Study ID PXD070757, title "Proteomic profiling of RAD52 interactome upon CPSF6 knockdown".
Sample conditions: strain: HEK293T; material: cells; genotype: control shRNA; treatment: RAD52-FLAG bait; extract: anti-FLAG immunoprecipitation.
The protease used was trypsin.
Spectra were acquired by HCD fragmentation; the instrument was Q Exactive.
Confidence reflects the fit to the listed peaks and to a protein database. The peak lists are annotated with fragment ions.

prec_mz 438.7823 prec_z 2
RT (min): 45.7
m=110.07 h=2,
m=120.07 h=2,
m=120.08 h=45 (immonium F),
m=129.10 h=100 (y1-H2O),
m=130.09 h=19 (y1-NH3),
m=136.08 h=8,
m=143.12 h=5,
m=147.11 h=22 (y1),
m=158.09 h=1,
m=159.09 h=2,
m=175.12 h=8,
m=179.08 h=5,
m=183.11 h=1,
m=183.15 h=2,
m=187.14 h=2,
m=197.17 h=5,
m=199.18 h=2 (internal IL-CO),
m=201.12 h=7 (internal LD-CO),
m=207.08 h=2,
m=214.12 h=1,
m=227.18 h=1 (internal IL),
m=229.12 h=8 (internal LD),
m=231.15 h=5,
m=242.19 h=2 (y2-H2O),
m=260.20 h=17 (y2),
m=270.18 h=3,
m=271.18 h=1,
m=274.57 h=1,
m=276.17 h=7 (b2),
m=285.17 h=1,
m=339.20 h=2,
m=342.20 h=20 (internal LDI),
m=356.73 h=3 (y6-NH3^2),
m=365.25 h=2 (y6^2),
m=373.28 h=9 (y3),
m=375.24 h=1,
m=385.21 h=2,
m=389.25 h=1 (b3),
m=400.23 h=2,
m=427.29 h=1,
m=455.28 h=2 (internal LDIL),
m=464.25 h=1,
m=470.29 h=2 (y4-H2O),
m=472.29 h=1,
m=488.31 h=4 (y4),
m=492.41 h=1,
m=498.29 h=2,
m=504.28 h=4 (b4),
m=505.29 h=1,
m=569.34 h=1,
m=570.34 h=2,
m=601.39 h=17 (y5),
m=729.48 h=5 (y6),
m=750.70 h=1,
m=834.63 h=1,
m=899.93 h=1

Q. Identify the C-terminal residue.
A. The residue is lysine (K).

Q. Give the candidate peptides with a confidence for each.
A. FKLDILK
Reliability: 0.99
Could also be: n/a

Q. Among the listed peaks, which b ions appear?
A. b2, b3 and b4.